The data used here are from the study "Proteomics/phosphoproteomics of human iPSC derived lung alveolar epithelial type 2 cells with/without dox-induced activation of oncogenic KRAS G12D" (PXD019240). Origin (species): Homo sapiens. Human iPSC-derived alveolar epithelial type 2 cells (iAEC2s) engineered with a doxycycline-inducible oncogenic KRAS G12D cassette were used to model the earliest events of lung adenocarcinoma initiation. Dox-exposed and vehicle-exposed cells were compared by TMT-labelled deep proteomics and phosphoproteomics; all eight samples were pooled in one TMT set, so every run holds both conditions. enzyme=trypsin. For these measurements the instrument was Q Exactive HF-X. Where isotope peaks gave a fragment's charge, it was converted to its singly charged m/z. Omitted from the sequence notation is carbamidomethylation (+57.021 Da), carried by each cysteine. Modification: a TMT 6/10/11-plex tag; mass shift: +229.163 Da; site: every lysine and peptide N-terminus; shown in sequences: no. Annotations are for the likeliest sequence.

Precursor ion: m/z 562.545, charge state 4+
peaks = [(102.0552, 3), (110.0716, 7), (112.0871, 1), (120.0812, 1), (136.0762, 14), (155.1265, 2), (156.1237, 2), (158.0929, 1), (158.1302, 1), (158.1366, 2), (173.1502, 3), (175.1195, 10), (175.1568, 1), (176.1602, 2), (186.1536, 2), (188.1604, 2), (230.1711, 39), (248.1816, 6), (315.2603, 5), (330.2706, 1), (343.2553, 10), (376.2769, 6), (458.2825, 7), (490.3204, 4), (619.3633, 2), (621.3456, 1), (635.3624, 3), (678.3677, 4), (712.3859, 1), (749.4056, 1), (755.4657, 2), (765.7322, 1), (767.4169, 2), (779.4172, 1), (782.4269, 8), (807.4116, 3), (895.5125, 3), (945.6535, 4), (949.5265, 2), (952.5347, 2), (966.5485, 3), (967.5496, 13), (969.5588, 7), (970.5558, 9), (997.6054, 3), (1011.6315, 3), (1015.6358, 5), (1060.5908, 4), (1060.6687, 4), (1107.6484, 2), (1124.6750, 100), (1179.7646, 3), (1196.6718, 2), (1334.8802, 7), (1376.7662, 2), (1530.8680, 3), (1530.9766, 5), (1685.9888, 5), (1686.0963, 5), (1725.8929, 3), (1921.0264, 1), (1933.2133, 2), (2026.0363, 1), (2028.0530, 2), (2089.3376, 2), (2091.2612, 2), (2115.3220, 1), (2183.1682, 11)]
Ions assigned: 175.1195 [y1+ +R]; 1015.6358 [y6+]; 343.2553 [b1+ +I]; 458.2825 [b2+ +D]; 621.3456 [b3+ +Y]; 678.3677 [b4+ +G]; 807.4116 [b5+ +E]; 158.0929 [y1-NH3+]; 1376.7662 [y9-CH4SO+]; 1725.8929 [y12-CH4SO+]; 315.2603 [a1+]; 779.4172 [a5+]; 102.0552 [imm. E]; 112.0871 [imm. R-NH3]; 136.0762 [imm. Y]; 230.1711 [tag ion]
Best hit: IDYGEYM[+15.9949]DKNNVRR (0.99)
Theoretical neutral mass: 2246.1519 Da
Explained intensity: 28%
Backbone bonds with an ion: 7 of 13
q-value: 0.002
Source protein: Single-stranded DNA-binding protein, mitochondrial (SSBP1, Q04837)
Position in protein: 114-127
Observed mass: 2246.151 Da
Residues the ladder does not order: Y6-D8, K9-R13